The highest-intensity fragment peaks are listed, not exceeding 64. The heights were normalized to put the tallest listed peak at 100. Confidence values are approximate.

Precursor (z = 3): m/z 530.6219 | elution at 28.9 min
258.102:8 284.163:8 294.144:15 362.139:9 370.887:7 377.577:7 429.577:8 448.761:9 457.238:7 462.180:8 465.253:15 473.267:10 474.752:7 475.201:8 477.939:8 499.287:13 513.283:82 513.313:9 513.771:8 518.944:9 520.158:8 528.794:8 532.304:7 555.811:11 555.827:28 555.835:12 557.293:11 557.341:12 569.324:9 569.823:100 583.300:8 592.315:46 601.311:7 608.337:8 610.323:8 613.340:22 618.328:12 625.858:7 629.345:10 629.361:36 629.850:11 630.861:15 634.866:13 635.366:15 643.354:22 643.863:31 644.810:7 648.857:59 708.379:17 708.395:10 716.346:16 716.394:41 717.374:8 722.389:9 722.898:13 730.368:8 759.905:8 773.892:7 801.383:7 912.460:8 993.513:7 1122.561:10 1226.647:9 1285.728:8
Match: ASPVLLAHHEQLFQ
Match confidence: very high, 99%
Mods: none | Molecular formula: C73H112N20O20 | Calculated monoisotopic mass: 1588.8362 Da | Matched intensity: 23% | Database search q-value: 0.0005 | Neutral mass: 1588.844 Da
Peak identities:
mz,ion
294.144,y2
801.383,y6
1122.561,y9
618.328,y10^2
716.394,y12^2
759.905,y13^2
592.315,b11^2
648.857,b12^2
722.389,b13^2
583.300,b11-18^2
475.201,AHHE internal

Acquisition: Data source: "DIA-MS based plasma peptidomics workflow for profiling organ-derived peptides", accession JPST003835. Organism: Mus musculus. Sample conditions: material: liver; extract: endogenous peptide extract. Was there a digestion step? No, the peptides were measured without protease treatment. The instrument in this experiment was timsTOF HT.